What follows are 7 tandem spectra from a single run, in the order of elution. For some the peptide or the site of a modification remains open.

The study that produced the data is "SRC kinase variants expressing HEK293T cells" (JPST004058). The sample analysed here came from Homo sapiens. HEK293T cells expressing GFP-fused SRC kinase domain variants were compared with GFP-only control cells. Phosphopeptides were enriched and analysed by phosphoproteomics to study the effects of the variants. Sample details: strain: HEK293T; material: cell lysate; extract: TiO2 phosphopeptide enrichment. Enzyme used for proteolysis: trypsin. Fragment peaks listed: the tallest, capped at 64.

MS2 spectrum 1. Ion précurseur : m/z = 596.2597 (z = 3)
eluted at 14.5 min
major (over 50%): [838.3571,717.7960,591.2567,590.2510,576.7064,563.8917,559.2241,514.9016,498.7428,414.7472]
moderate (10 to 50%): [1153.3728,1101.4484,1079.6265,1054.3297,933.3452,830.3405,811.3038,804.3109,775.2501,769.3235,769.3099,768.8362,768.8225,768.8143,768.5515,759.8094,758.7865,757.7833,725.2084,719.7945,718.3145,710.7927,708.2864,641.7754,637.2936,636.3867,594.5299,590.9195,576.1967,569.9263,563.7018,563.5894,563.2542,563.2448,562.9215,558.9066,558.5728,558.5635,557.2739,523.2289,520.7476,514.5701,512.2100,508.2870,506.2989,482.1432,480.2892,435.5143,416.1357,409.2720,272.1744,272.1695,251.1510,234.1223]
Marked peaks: 811.3038 is y7, 1054.3297 is y8, 576.1967 is y9++, 768.8143 is y13++, 558.5635 is y14+++, 251.1510 is b2, 508.2870 is b5, 636.3867 is b6, 759.8094 is y13-H2O++, 480.2892 is a5, 590.2510 is precursor-H2O+++, 769.3099 is y13++ iso1
Possible peptides:
- IHTGVKPY(+79.97)GC(+57.02)TEC(+57.02)GK (90%)
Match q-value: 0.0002; Residues whose order the peaks leave open: T3-V5, G9-K15

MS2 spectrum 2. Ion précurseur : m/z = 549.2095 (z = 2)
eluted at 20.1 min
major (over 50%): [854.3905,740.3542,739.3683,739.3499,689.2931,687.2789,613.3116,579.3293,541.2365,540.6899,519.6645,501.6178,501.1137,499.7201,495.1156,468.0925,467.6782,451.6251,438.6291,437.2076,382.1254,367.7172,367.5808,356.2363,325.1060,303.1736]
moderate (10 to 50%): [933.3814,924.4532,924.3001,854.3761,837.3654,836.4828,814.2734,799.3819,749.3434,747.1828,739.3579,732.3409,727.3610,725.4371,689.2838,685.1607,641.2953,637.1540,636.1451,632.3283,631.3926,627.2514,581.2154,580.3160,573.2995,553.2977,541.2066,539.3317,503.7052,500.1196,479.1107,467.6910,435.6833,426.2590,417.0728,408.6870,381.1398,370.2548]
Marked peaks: 303.1736 is y2, 579.3293 is y4, 739.3579 is y5, 854.3761 is y6, 837.3654 is y6-NH3, 540.6899 is precursor-NH3++
Possible peptides:
- Y(+79.97)DC(+57.02)YLQR (90%)
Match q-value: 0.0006; Residues whose order the peaks leave open: Y4-L5, Q6-R7

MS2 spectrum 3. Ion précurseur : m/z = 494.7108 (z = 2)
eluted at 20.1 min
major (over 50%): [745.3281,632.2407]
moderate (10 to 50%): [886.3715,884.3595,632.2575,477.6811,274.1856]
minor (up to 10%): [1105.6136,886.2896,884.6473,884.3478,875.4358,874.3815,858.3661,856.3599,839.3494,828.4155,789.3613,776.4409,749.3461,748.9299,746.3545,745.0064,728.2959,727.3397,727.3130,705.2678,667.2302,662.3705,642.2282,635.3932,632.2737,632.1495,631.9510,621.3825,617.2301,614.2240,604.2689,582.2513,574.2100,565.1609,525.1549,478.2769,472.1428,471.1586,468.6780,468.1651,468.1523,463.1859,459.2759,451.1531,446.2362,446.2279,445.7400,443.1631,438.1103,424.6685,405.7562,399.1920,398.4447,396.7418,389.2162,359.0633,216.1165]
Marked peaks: 274.1856 is y2, 389.2162 is y3, 632.2407 is y4, 745.3281 is y5, 874.3815 is y6, 614.2240 is y4-H2O, 727.3130 is y5-H2O, 728.2959 is y5-NH3, 856.3599 is y6-H2O, 359.0633 is int. Y(+79.97)D
Possible peptides:
- NEIY(+79.97)DVR (99%)
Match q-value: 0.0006; Residues whose order the peaks leave open: V6-R7

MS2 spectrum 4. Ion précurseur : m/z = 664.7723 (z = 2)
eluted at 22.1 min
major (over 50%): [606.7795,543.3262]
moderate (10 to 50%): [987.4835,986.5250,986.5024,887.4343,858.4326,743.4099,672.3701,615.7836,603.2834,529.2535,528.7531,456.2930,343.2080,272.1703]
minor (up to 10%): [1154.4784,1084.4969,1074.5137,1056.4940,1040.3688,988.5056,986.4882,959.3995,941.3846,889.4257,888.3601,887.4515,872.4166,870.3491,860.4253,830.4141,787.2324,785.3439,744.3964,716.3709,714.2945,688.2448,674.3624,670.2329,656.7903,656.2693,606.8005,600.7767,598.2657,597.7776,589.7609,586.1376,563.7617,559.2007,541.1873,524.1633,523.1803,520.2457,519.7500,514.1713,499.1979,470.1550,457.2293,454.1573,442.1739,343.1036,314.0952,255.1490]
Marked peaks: 272.1703 is y2, 343.2080 is y3, 456.2930 is y4, 543.3262 is y5, 672.3701 is y6, 743.4099 is y7, 858.4326 is y8, 987.4835 is y9, 1154.4784 is y10, 586.1376 is b5, 255.1490 is y2-NH3, 1056.4940 is y10-H3PO4, 528.7531 is y10-H3PO4++, 559.2007 is b6-H3PO4, 688.2448 is b7-H3PO4, 888.3601 is b9-H3PO4, 959.3995 is b10-H3PO4, 615.7836 is precursor-H3PO4++, 656.2693 is precursor-NH3++, 529.2535 is y10-H3PO4++ iso1
Possible peptides:
- SSS(+79.97)EDAESLAPR (80%)
- S(+79.97)SSEDAESLAPR (10%)
- SS(+79.97)SEDAESLAPR (10%)
The doubt is over which residue is modified.

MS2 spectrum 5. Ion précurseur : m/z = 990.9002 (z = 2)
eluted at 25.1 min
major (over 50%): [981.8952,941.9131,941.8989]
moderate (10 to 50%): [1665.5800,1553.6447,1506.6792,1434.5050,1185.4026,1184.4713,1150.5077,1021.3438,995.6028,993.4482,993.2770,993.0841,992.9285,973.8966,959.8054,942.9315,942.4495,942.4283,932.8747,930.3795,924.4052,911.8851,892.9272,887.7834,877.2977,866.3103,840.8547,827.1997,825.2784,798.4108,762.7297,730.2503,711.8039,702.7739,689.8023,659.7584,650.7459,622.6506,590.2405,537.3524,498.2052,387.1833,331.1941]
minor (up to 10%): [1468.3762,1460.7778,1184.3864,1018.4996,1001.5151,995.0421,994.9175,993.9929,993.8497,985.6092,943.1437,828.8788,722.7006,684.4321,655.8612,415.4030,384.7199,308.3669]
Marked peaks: 331.1941 is b3, 498.2052 is b4, 877.2977 is b7, 1021.3438 is b9, 1184.3864 is b10, 1434.5050 is b12, 942.4495 is y8-H2O, 840.8547 is y15-H3PO4++, 941.9131 is precursor-H3PO4++, 981.8952 is precursor-H2O++
Possible peptides:
- TTKS(+79.97)PS(+79.97)DSGYSYETIGK (45%)
- TTKS(+79.97)PSDS(+79.97)GYSYETIGK (20%)
- TTKS(+79.97)PSDSGY(+79.97)SYETIGK (15%)
- other (20%)
The doubt is over which residue is modified.

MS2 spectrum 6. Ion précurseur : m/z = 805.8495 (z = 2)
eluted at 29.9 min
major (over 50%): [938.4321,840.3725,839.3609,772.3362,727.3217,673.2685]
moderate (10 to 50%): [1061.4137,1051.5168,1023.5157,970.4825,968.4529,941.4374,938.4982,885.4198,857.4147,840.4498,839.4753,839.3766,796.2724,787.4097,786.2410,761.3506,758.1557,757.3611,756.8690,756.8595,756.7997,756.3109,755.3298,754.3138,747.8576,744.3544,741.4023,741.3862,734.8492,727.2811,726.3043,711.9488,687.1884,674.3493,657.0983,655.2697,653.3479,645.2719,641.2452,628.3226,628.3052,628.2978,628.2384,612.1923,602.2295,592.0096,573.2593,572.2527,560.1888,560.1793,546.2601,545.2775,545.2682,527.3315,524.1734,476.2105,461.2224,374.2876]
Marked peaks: 545.2682 is y5, 839.3609 is y7, 938.4321 is y8, 1051.5168 is y9, 560.1793 is b5, 673.2685 is b6, 772.3362 is b7, 885.4198 is b8, 628.3052 is y6-H3PO4, 741.3862 is y7-H3PO4, 840.4498 is y8-H3PO4, 968.4529 is b9-H3PO4, 645.2719 is a6, 756.8595 is precursor-H3PO4++, 757.3611 is precursor-H3PO4++ iso1
Possible peptides:
- AEDEDIVLT(+79.97)PDGTR (90%)
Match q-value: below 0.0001; Residues whose order the peaks leave open: A1-D5, P10-R14

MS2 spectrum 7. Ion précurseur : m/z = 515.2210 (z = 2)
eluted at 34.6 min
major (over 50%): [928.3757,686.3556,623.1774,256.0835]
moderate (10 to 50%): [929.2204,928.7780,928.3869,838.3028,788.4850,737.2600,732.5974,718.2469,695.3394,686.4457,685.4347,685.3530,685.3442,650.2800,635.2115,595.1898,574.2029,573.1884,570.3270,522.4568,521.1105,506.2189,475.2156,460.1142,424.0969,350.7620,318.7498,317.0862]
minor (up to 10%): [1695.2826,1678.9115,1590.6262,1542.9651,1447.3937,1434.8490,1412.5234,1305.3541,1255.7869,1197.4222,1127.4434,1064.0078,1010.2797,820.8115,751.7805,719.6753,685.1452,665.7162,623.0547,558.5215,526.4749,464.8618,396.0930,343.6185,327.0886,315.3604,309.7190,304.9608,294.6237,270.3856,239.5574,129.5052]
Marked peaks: 570.3270 is y4, 685.3530 is y5, 928.3869 is y6, 460.1142 is b3, 623.1774 is b4, 718.2469 is b5-H2O, 317.0862 is a2, 506.2189 is precursor-H2O++, 635.2115 is int. Y(+79.97)DYL
Possible peptides:
- TY(+79.97)DYLFK (98%)
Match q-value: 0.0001; Residues whose order the peaks leave open: L5-K7